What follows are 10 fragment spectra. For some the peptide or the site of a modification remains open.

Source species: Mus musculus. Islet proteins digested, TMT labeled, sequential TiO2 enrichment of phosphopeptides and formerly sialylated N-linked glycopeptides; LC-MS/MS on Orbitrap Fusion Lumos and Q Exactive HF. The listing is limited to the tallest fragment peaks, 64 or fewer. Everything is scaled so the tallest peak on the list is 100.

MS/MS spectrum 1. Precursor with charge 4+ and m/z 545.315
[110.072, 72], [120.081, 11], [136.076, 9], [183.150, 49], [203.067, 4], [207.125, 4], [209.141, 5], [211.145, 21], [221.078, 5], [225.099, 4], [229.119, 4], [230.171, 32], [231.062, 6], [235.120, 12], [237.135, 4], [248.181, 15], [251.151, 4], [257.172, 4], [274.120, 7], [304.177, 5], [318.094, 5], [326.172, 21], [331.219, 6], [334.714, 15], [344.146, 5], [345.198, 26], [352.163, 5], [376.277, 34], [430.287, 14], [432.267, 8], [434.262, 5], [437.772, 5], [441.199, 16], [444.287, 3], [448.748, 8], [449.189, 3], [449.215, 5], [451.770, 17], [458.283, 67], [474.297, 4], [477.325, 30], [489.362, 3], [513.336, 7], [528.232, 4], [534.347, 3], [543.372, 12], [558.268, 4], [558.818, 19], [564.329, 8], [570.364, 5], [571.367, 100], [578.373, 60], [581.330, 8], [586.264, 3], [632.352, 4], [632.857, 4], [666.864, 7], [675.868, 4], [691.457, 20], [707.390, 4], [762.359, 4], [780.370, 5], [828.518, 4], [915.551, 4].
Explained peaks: {"b3": 571.367, "Imm-H": 110.072, "b2": 458.283, "y3": 578.373, "IP-CO internal": 183.150, "y1": 376.277, "whole tag": 230.171, "y2": 477.325, "b1": 345.198, "IP internal": 211.145, "y4": 691.457, "b8^2+": 558.818, "b6^2+": 451.770, "a2": 430.287, "PH internal": 235.120, "a3": 543.372, "Imm-F": 120.081, "b10-H2O^2+": 666.864, "HVN[Deamidated] internal": 352.163, "PHVN[Deamidated] internal": 449.215, "HV-CO internal": 209.141, "PH-CO internal": 207.125, "b9^2+ M+1": 632.857, "SH internal": 225.099, "b9^2+": 632.352, "y5": 828.518, "b10^2+": 675.868, "y6": 915.551, "HL internal": 251.151, "HV internal": 237.135, "y10^2+": 707.390}
Best match: [TMT6plex]-DLIPPHVN[Deamidated]FSHLTTK[TMT6plex]
Reliability: 0.99
PTMs: a TMT 6/10/11-plex tag on the N-terminus, deamidation on N8 and a TMT 6/10/11-plex tag on K15
Explained intensity: 75%
Source protein: Sodium-dependent neutral amino acid transporter SLC6A17 (Slc6a17, Q8BJI1)

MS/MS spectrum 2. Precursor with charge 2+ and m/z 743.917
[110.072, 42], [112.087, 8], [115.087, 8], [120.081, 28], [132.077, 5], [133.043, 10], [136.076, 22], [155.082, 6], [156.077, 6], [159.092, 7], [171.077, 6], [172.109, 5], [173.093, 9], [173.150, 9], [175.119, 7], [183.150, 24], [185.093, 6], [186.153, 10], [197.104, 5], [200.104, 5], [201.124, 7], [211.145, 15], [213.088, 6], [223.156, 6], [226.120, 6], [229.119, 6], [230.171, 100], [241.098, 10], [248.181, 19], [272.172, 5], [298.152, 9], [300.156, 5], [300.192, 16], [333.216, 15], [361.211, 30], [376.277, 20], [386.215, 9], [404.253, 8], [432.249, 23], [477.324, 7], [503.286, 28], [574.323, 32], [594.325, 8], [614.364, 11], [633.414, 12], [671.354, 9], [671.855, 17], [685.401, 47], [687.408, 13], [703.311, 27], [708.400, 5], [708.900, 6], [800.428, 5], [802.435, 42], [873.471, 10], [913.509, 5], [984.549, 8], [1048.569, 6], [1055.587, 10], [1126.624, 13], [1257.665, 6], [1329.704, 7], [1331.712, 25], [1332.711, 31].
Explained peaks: {"whole tag": 230.171, "Imm-H": 110.072, "b4": 574.323, "b1": 361.211, "b3": 503.286, "Imm-F": 120.081, "b2": 432.249, "a1": 333.216, "b5": 687.408, "a2": 404.253, "Imm-R-NH3": 112.087, "y1": 175.119}
Best match: [TMT6plex]-MAAAIQ[Deamidated]HLFVR
Reliability: 0.90
PTMs: a TMT 6/10/11-plex tag on the N-terminus and deamidation on Q6
Explained intensity: 36%

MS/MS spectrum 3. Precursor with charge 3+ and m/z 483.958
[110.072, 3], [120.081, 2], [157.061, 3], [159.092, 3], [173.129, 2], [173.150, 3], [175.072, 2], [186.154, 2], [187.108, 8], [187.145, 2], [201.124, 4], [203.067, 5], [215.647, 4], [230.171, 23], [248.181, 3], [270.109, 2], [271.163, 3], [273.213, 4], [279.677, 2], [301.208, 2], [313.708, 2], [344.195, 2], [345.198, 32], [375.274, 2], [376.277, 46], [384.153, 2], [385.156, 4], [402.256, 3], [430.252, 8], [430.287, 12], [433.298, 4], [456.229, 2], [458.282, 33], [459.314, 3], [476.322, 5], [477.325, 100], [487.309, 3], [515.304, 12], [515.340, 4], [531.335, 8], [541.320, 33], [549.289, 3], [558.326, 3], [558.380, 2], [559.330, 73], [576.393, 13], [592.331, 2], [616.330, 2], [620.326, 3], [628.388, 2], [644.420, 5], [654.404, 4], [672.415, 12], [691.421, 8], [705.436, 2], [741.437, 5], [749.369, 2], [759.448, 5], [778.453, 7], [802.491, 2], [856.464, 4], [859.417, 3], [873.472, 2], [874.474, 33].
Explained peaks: {"y2": 477.325, "b3": 559.330, "y1": 376.277, "b2": 458.282, "b3-H2O": 541.320, "b6": 874.474, "b1": 345.198, "whole tag": 230.171, "y3": 576.393, "b4": 672.415, "a2": 430.287, "a3": 531.335, "y4": 691.421, "y5": 778.453, "b5": 759.448, "a4": 644.420, "SN[Deamidated] internal": 203.067, "b5-H2O": 741.437, "b4-H2O": 654.404, "b6-H2O": 856.464, "IS internal": 201.124, "y2-H2O": 459.314, "IS-CO internal": 173.129, "SN[Deamidated]-CO internal": 175.072, "y3-H2O": 558.380}
Best match: [TMT6plex]-N[Deamidated]ITISN[Deamidated]VTK[TMT6plex]
Reliability: 0.99
PTMs: a TMT 6/10/11-plex tag on the N-terminus, deamidation on N1, deamidation on N6 and a TMT 6/10/11-plex tag on K9
Explained intensity: 79%
Source protein: Tenascin-R (Tnr, Q8BYI9)

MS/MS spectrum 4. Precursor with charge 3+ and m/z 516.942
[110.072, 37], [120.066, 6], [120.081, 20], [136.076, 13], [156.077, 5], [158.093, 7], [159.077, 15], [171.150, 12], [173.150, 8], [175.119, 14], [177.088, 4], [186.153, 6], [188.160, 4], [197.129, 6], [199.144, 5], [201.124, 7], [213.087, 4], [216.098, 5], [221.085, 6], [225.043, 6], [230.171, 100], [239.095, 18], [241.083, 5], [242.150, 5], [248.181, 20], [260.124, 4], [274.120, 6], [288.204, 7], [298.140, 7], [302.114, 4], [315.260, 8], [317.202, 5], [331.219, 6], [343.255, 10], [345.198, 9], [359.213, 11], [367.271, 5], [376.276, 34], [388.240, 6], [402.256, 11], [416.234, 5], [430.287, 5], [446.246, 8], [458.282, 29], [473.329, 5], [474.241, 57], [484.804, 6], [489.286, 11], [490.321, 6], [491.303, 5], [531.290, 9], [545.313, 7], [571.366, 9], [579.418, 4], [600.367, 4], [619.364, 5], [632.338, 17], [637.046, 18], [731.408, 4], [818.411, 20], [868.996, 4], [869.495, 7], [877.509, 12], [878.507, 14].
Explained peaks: {"whole tag": 230.171, "b2": 458.282, "b6": 818.411, "y5": 632.338, "y1": 175.119, "b1": 343.255, "y4": 531.290, "a1": 315.260, "y2": 288.204, "y1-NH3": 158.093, "b3": 545.313, "a2": 430.287, "y6": 731.408}
Best match: [TMT6plex]-IDSTGN[Deamidated]VTNELR
Reliability: 0.99
PTMs: a TMT 6/10/11-plex tag on the N-terminus and deamidation on N6
Explained intensity: 32%
Source protein: Attractin (Atrn, Q9WU60)

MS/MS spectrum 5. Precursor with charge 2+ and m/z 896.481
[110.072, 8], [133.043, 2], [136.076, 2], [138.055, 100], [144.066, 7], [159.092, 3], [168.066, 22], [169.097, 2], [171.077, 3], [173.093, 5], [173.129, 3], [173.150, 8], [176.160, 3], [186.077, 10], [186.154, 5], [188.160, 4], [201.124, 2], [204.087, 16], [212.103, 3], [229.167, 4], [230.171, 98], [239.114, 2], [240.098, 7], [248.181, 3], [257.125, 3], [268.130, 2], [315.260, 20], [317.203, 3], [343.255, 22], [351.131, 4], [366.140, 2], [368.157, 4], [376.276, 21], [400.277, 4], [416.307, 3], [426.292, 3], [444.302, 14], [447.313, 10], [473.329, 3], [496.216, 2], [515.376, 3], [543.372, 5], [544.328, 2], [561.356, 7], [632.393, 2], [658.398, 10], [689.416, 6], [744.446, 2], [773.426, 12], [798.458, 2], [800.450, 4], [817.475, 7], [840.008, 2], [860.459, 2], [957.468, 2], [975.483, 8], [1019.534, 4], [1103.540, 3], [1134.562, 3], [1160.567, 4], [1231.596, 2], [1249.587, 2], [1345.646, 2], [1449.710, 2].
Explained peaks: {"whole tag": 230.171, "b1": 343.255, "y1": 376.276, "a1": 315.260, "b2": 444.302, "b5": 773.426, "y2": 447.313, "b4": 658.398, "b7": 975.483, "y3": 561.356, "y6": 817.475, "y5": 689.416, "b3": 543.372, "y6-NH3": 800.450, "b9": 1160.567, "y8": 1019.534, "QGA internal": 257.125, "b8": 1103.540, "a3": 515.376, "a2": 416.307, "b2-H2O": 426.292, "y9": 1134.562, "y4": 632.393, "y10": 1249.587, "b10": 1231.596, "y12": 1449.710, "y3-NH3": 544.328, "b6": 860.459, "b7-H2O": 957.468, "b11": 1345.646}
Best match: [TMT6plex]-ITVN[Deamidated]DSDQGANAK[TMT6plex]
Reliability: 0.99
PTMs: a TMT 6/10/11-plex tag on the N-terminus, deamidation on N4 and a TMT 6/10/11-plex tag on K13
Explained intensity: 53%
Source protein: Cadherin-related family member 1 (Cdhr1, Q8VHP6)

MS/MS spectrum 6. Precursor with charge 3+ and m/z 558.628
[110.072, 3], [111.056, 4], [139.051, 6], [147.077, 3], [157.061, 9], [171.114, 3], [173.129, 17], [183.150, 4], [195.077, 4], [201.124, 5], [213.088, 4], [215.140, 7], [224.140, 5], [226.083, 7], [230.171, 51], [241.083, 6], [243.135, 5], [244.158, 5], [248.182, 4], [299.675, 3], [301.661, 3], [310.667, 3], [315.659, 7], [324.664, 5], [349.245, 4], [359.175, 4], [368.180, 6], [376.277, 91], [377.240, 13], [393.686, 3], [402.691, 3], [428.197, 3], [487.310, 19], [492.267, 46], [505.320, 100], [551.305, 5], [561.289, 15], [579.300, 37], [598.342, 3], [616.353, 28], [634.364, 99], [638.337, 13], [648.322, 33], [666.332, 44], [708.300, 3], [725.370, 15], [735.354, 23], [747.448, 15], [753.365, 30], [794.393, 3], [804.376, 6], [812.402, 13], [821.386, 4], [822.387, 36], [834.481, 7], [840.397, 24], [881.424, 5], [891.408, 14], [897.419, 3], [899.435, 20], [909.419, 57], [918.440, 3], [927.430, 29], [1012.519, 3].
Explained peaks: {"y2": 505.320, "y3": 634.364, "y1": 376.277, "b7-H2O": 909.419, "whole tag": 230.171, "b2": 492.267, "b4": 666.332, "b3": 579.300, "b6-H2O": 822.387, "b4-H2O": 648.322, "b5": 753.365, "b7": 927.430, "y3-H2O": 616.353, "b6": 840.397, "b5-H2O": 735.354, "a7": 899.435, "y2-H2O": 487.310, "SL-CO internal": 173.129, "y4": 747.448, "b3-H2O": 561.289, "a5": 725.370, "b1": 377.240, "a4": 638.337, "a6": 812.402, "LE-CO internal": 215.140, "y5": 834.481, "y2-H2O^2+": 244.158, "SL internal": 201.124, "LE internal": 243.135, "a3": 551.305, "a1": 349.245}
Best match: [TMT6plex]-FN[Deamidated]SSSSSLEEK[TMT6plex]
Reliability: 0.99
PTMs: a TMT 6/10/11-plex tag on the N-terminus, deamidation on N2 and a TMT 6/10/11-plex tag on K11
Explained intensity: 86%
Source protein: Nucleotide exchange factor SIL1 (Sil1, Q9EPK6)

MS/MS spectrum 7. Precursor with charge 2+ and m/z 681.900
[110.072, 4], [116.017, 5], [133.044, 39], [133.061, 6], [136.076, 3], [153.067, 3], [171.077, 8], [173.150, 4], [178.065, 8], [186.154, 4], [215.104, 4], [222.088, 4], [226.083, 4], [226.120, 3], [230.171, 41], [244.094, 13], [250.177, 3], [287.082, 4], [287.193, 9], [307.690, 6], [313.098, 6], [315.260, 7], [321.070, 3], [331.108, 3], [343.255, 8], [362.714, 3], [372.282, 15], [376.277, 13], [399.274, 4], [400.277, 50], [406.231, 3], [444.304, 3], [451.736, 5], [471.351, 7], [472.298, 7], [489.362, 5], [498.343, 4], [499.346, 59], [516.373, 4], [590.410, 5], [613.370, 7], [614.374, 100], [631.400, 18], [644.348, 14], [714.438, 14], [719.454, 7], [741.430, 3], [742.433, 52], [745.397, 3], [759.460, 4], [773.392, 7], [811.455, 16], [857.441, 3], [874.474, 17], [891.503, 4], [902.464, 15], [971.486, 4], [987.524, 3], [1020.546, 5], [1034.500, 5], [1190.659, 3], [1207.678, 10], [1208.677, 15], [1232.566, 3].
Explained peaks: no assignments
Best match: unknown

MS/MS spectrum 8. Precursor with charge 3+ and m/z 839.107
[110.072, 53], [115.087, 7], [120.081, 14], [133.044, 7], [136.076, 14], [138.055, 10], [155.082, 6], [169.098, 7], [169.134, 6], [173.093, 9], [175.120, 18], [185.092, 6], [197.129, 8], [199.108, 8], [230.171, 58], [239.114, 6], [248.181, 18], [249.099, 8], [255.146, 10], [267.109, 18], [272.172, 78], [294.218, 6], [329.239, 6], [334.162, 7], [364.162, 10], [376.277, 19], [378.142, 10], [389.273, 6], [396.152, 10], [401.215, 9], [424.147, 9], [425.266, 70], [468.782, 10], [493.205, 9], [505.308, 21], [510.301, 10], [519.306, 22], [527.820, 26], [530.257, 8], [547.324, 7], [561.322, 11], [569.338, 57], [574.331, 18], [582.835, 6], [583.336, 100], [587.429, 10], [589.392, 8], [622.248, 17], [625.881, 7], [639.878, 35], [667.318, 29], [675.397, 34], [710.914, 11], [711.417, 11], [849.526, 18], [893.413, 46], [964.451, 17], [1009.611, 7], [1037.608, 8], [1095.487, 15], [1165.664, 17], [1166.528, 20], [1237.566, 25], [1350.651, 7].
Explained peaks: {"b6^2+": 583.336, "y2": 272.172, "b3^2+": 425.266, "whole tag": 230.171, "Imm-H": 110.072, "y7": 893.413, "b7^2+": 639.878, "b8^2+": 675.397, "y5": 667.318, "y11": 1237.566, "b5^2+": 519.306, "y10": 1166.528, "y1": 175.120, "EH internal": 267.109, "b6-H2O^2+": 574.331, "b3": 849.526, "PEHEE internal": 622.248, "y8": 964.451, "b6": 1165.664, "y9": 1095.487, "Imm-F": 120.081, "b9^2+ M+1": 711.417, "b9^2+": 710.914, "y2-NH3": 255.146, "EHE internal": 396.152, "PEH internal": 364.162, "b1": 587.429, "EHE-H2O internal": 378.142, "b4^2+": 468.782, "b5-H2O^2+": 510.301, "y3": 401.215, "PEHE internal": 493.205, "b5": 1037.608, "y4": 530.257, "EH-H2O internal": 249.099, "y12": 1350.651, "y5^2+": 334.162, "a5": 1009.611, "AP internal": 169.098, "EH-CO internal": 239.114, "b1^2+": 294.218}
Best match: [TMT6plex]-K[TMT6plex]FN[Deamidated]STQIAAMAPEHEEPR
Reliability: 0.99
PTMs: a TMT 6/10/11-plex tag on the N-terminus, a TMT 6/10/11-plex tag on K1 and deamidation on N3
Explained intensity: 76%
Source protein: Glucoside xylosyltransferase 1 (Gxylt1, Q3UHH8)

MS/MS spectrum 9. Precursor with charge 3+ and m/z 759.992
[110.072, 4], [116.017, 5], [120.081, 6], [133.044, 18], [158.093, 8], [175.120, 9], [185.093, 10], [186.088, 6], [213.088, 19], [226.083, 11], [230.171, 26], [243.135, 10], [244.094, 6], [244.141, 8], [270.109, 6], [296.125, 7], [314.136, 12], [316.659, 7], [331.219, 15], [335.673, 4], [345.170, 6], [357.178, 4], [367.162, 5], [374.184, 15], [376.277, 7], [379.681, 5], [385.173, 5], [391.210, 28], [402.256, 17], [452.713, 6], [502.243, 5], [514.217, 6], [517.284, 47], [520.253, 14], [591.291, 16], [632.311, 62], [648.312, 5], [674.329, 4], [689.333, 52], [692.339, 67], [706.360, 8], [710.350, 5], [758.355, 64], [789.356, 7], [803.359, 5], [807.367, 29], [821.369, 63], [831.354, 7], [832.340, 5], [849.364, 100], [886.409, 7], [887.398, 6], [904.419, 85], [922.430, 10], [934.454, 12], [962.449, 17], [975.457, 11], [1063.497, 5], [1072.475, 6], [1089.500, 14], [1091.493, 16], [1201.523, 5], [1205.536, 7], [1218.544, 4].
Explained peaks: {"b6": 849.364, "y8-H3PO4": 904.419, "y6-H3PO4": 692.339, "a6": 821.369, "b4": 632.311, "b5": 689.333, "b3": 517.284, "y7-H3PO4": 807.367, "y3-H3PO4": 391.210, "whole tag": 230.171, "PD internal": 213.088, "Imm-C(cam)": 133.044, "b2": 402.256, "b7": 962.449, "y5-H3PO4": 591.291, "b8": 1091.493, "b1": 331.219, "y4-H3PO4": 520.253, "y10-H3PO4": 1089.500, "PDT internal": 314.136, "a7": 934.454, "EN-H2O internal": 226.083, "y9-H3PO4": 975.457, "PD-CO internal": 185.093, "LE internal": 243.135, "y1": 175.120, "y1-NH3": 158.093, "y2-H3PO4": 244.141, "b9": 1205.536, "PDT-H2O internal": 296.125, "b6-H2O": 831.354, "Imm-F": 120.081, "PDTAE internal": 514.217, "NA internal": 186.088, "EN internal": 244.094, "y8-H3PO4^2+": 452.713, "APDT internal": 385.173, "a8": 1063.497, "LEN internal": 357.178, "y11-H3PO4": 1218.544}
Best match: [TMT6plex]-TADDGC[Carbamidomethyl]LENAPDTAEFS[Phospho]R
Reliability: 0.99
PTMs: a TMT 6/10/11-plex tag on the N-terminus, carbamidomethylation on C6 and phosphorylation on S17
Explained intensity: 81%
Source protein: Neuroendocrine protein 7B2 (Scg5, P12961)

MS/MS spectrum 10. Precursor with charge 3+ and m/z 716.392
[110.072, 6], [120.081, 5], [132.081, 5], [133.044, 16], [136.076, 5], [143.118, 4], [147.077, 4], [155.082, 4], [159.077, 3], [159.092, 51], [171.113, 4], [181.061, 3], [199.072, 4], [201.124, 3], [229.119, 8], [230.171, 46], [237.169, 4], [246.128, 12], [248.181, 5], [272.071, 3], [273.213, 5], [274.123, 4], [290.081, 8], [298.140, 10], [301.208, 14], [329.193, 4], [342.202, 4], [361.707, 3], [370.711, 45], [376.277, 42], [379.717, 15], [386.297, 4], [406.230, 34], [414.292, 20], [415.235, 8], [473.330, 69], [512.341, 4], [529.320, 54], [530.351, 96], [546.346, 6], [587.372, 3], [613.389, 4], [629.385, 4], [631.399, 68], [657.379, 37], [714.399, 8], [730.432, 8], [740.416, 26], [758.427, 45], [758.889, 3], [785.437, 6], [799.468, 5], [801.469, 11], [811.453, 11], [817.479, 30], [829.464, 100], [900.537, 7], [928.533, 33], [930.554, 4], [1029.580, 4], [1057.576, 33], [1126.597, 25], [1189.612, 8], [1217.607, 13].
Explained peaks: {"b6": 829.464, "y3": 530.351, "y2": 473.330, "y4": 631.399, "b3": 529.320, "Imm-W": 159.092, "whole tag": 230.171, "b5": 758.427, "y1": 376.277, "b4": 657.379, "b7": 928.533, "b8": 1057.576, "y5": 817.479, "b5-H2O": 740.416, "b2": 414.292, "Imm-C(cam)": 133.044, "b1": 301.208, "b9": 1217.607, "C[Carbamidomethyl]I-CO internal": 246.128, "a6": 801.469, "b6-H2O": 811.453, "EC[Carbamidomethyl] internal": 290.081, "IN[Deamidated] internal": 229.119, "a5": 730.432, "a9": 1189.612, "a7": 900.537, "y5-H2O": 799.468, "a1": 273.213, "y2^2+": 237.169, "y4-H2O": 613.389, "AV internal": 171.113, "a2": 386.297, "y3-H2O": 512.341, "C[Carbamidomethyl]I internal": 274.123, "a8": 1029.580, "a4": 629.385, "AV-CO internal": 143.118, "GP internal": 155.082, "EC[Carbamidomethyl]-H2O internal": 272.071, "TG internal": 159.077, "IN[Deamidated]-CO internal": 201.124}
Best match: [TMT6plex]-AIN[Deamidated]QTAVEC[Carbamidomethyl]IWTGPK[TMT6plex]
Reliability: 0.98
PTMs: a TMT 6/10/11-plex tag on the N-terminus, deamidation on N3, carbamidomethylation on C9 and a TMT 6/10/11-plex tag on K15
Explained intensity: 81%
Source protein: Sortilin-related receptor (Sorl1, O88307)